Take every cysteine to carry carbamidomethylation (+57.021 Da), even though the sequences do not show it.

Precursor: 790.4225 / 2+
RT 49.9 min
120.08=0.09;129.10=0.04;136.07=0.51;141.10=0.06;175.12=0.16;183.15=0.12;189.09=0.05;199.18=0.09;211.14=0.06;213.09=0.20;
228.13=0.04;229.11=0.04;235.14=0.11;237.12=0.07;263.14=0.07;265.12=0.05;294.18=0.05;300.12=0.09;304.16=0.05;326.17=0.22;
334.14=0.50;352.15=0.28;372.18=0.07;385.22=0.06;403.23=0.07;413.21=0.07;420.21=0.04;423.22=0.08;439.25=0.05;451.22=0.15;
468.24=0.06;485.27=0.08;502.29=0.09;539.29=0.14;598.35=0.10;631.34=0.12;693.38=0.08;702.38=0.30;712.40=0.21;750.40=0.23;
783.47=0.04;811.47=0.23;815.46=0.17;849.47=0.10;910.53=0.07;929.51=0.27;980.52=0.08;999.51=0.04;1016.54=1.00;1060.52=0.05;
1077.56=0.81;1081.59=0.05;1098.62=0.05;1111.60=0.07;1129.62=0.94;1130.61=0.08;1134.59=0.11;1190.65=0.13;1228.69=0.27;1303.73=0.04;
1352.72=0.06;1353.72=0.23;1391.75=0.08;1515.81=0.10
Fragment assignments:
- 175.12: y1 +R
- 304.16: y2 +E
- 403.23: y3 +V
- 502.29: y4 +V
- 631.34: y5 +E
- 702.38: y6 +A
- 815.46: y7 +L
- 929.51: y8 +N
- 1016.54: y9 +S
- 1129.62: y10 +L
- 1228.69: y11 +V
- 1391.75: y12 +Y
- 189.09: b2 +ST
- 352.15: b3 +Y
- 451.22: b4 +V
- 385.22: y3-H2O
- 485.27: y4-NH3
- 999.51: y9-NH3
- 1111.60: y10-H2O
- 334.14: b3-H2O
- 1060.52: b10-H2O
- 423.22: a4
- 228.13: internal-NL
- 235.14: internal-YV-CO
- 237.12: internal-TY-CO
- 263.14: internal-YV
- 265.12: internal-TY
- 136.07: imm Y
Putative IDs:
1) STYVLSNLAEVVER 0.99
Modifications: none | Error: +3.2 ppm | Share of listed intensity explained: 57% | Organism: Mus musculus | Neutral mass: 1578.830 Da

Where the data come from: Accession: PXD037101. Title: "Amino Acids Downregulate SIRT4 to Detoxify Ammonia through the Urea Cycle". Material from Mus musculus was analysed. Experimental condition: material: liver; extract: carbamyl-lysine peptide immunoenrichment. Cleavage enzyme: trypsin. MS2 spectra: HCD, acquired on Orbitrap Fusion Lumos.